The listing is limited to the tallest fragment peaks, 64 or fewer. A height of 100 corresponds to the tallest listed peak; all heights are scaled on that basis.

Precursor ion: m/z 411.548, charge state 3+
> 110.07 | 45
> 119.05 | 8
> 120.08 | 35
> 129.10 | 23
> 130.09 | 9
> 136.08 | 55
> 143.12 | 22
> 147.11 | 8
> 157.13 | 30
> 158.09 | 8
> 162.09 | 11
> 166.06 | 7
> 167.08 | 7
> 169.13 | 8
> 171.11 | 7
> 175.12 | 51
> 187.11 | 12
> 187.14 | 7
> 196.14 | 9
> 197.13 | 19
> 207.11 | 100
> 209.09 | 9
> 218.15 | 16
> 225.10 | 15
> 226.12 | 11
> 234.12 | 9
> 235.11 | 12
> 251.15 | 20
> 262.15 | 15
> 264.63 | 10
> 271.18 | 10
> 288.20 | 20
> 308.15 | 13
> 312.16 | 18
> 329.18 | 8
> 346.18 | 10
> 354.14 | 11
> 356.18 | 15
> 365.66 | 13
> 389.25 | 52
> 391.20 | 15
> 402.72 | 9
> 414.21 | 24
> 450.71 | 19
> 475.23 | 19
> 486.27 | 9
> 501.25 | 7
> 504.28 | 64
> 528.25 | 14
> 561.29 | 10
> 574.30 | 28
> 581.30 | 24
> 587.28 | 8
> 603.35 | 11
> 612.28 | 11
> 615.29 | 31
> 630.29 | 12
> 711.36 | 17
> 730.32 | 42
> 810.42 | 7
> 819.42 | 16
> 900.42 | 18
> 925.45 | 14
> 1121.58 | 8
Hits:
1. YLHSEVDTLR (99%)
PTMs: none
Chemical formula: C54H85N15O18
Calculated mass: 1231.6197 Da
Matched intensity: 35%
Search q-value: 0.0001
From protein: UvrABC system protein B (uvrB, P9WFC7)
Residues: 497-506
Precursor neutral mass: 1231.622 Da
Residues the ladder does not order: Y1-H3
Identified fragments:
504.28 → y4
136.08 → Imm-Y
389.25 → y3
175.12 → y1
110.07 → Imm-H
414.21 → b3
288.20 → y2
819.42 → y7
356.18 → b6-H2O^2+
630.29 → b5
603.35 → y5
354.14 → HSE internal
612.28 → b5-H2O
271.18 → y2-NH3
486.27 → y4-H2O
158.09 → y1-NH3
501.25 → b4
Probably co-isolated: SFVGLDSHESR [z=3] - b2 235.11, y2 262.15, b4 391.20, y4 528.25, y5 615.29, y6 730.32, y8 900.42

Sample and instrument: The biological material was derived from Mycobacterium tuberculosis H37Rv. Protease: trypsin. Spectrometer: Orbitrap Eclipse.